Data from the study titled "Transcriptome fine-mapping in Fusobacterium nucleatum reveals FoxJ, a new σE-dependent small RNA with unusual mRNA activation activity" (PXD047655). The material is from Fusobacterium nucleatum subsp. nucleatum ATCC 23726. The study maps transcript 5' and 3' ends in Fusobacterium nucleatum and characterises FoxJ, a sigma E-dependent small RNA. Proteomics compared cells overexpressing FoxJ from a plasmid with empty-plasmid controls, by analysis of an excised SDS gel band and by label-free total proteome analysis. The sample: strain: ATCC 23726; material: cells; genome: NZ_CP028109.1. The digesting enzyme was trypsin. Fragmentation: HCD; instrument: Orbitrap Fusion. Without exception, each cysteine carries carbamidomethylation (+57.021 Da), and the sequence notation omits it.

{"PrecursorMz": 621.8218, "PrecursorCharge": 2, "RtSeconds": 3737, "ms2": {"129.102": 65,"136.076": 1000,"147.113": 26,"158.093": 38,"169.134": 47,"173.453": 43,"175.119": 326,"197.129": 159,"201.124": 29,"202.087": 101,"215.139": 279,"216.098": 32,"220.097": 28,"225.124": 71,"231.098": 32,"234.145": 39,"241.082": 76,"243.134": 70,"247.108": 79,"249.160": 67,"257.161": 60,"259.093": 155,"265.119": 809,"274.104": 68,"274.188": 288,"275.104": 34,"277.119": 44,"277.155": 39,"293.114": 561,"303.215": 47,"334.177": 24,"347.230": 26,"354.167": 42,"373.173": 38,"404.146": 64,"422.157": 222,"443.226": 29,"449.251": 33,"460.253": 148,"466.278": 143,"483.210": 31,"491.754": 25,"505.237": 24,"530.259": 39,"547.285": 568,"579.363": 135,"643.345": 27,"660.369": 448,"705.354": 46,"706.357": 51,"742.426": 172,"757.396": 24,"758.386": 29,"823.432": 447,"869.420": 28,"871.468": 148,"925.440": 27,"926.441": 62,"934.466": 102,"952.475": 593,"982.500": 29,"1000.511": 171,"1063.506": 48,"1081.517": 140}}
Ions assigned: 136.076 [immonium Y], 158.093 [y1-NH3], 175.119 [y1], 215.139 [a2], 225.124 [b2-H2O], 243.134 [b2], 303.215 [y2], 354.167 [b3-H2O], 404.146 [int(EEY-H2O)], 422.157 [int(EEY)], 449.251 [y3-NH3], 466.278 [y3], 483.210 [b4-H2O], 491.754 [y7-H2O++], 579.363 [y4], 742.426 [y5], 871.468 [y6], 982.500 [y7-H2O], 1000.511 [y7]
Likeliest peptide: ELEEYIYKR (almost certain, 99%)
Mods: none
Explained intensity: 34%
Taxon: Fusobacterium nucleatum
Neutral mass: 1241.629 Da
Residues whose order the peaks leave open: E1-L2
Probable co-eluting peptide: DSLGYSLSGGER (2+, m/z 620.79): 373.173 [b4], 505.237 [y5], 705.354 [y7], 925.440 [y9]